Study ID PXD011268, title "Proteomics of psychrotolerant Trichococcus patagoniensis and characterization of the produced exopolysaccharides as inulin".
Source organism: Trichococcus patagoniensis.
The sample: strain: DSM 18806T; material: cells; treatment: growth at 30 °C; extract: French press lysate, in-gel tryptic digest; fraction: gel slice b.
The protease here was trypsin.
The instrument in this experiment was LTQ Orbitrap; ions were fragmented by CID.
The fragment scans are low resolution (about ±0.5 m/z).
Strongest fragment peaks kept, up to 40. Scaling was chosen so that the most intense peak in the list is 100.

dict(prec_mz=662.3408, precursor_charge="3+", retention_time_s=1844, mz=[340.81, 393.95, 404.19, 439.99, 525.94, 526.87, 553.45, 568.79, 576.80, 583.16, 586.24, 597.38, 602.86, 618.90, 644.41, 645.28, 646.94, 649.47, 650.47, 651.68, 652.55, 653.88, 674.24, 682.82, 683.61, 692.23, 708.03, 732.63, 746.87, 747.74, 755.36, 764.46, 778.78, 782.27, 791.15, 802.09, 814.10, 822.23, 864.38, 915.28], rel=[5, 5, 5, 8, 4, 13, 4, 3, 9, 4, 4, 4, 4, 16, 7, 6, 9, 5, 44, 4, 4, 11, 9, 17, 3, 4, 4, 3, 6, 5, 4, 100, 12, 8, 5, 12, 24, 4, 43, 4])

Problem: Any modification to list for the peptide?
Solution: None to report.

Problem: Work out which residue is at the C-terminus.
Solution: R = arginine.

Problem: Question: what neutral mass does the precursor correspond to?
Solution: 1984.001 Da, i.e. (m/z − 1.00728) × 3.

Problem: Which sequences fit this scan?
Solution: EQTVYQALHHQFVASAR
P(correct): 99%
Close rivals: none in contention

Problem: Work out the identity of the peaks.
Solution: y4 at 404.19 | y6 at 650.47 | y7 at 778.78 | y11^2 at 618.90 | y12^2 at 682.82 | y13^2 at 764.46 | y14^2 at 814.10 | y15^2 at 864.38 | y15^3 at 576.80 | y9^2 or b9-H2O^2 at 526.87

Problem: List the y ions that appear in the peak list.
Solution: y4, y6, y7, y11, y12, y13, y14 and y15.

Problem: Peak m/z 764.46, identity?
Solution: Ion: y13^2. m/z: 764.46. Corresponds to the last 13 residues (YQALHHQFVASAR), charge 2+.

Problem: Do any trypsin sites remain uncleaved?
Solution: There are none.